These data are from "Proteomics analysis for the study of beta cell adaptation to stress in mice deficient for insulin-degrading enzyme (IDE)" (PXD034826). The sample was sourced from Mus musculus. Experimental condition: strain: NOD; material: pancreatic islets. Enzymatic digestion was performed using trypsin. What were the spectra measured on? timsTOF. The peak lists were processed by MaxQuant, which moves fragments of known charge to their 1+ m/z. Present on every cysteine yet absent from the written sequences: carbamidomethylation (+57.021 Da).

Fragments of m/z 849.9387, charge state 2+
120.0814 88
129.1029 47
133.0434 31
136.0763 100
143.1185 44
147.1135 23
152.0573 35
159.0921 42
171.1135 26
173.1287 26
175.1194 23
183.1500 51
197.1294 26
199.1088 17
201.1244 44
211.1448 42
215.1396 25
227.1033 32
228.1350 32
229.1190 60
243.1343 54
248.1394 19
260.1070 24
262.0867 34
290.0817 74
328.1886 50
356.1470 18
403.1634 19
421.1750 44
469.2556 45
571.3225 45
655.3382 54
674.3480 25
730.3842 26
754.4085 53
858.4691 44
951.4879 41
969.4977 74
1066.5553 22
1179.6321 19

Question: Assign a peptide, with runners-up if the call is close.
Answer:
* AFIHWVSQPLVCEI (0.99)

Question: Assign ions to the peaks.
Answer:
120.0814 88 Imm-F
129.1029 47 unknown
133.0434 31 Imm-C(cam)
136.0763 100 unknown
143.1185 44 unknown
147.1135 23 unknown
152.0573 35 unknown
159.0921 42 Imm-W
171.1135 26 unknown
173.1287 26 unknown
175.1194 23 unknown
183.1500 51 unknown
197.1294 26 unknown
199.1088 17 unknown
201.1244 44 unknown
211.1448 42 unknown
215.1396 25 unknown
227.1033 32 unknown
228.1350 32 unknown
229.1190 60 unknown
243.1343 54 y2-H2O
248.1394 19 unknown
260.1070 24 unknown
262.0867 34 unknown
290.0817 74 unknown
328.1886 50 unknown
356.1470 18 unknown
403.1634 19 y3-H2O
421.1750 44 y3
469.2556 45 b4
571.3225 45 unknown
655.3382 54 b5
674.3480 25 unknown
730.3842 26 y6
754.4085 53 b6
858.4691 44 unknown
951.4879 41 b8-H2O
969.4977 74 b8
1066.5553 22 b9
1179.6321 19 b10

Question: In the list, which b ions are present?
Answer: b4, b5, b6, b8, b9 and b10.

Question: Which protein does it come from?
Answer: Glutamine--tRNA ligase (Qars1, Q8BML9), residues 676 to 689.

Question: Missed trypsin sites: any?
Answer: None.

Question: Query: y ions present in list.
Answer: y3 and y6.